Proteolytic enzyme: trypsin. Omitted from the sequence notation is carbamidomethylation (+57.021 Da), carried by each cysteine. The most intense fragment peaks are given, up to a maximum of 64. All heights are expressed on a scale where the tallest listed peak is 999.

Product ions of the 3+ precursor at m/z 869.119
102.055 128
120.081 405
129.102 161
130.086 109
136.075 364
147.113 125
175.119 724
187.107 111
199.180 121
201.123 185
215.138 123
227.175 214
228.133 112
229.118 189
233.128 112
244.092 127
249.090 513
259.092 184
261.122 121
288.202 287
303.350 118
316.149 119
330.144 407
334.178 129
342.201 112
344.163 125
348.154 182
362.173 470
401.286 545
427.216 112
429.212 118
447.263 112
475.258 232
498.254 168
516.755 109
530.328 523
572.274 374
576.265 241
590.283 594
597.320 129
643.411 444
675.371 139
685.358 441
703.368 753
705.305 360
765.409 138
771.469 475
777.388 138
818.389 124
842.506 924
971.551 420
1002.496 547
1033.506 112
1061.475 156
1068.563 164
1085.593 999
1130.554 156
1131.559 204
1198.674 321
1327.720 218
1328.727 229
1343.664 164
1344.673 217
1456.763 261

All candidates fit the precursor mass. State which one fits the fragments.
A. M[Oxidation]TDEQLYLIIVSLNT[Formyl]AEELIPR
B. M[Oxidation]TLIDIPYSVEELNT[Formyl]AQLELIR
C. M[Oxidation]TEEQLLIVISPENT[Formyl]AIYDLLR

Result: B, M[Oxidation]TLIDIPYSVEELNT[Formyl]AQLELIR. Ion matches (b and y): 3 for A, 17 for B and 4 for C.

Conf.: highly likely, 90%
Fragment annotation: y9 1085.593, y7 842.506, b6 703.368, y1 175.119, b5 590.283, y3 401.286, y4 530.328, b2 249.090, y6 771.469, b3 362.173, y5 643.411, b6-H2O 685.358, y8 971.551, int PYS-H2O 330.144, b5-H2O 572.274, imm. Y 136.075, int PYSVEE 705.305, y10 1198.674, y2 288.202, y12 1456.763, int PYSVE 576.265, b4 475.258, y11 iso1 1328.727, y11 1327.720, b12-CH4SO iso1 1344.673, int LI 227.175, int ID 229.118, int ID-CO 201.123, int EE 259.092, int PYS 348.154, b12-CH4SO 1343.664, y9-NH3 1068.563, a6 675.371, a3 334.178, imm. E 102.055, int NT[Formyl] 244.092, b3-H2O 344.163, int TL 215.138, int LI-CO 199.180, int PY 261.122, int SVE 316.149, int PY-CO 233.128, int LN 228.133, int LID 342.201, a4 447.263, int SV 187.107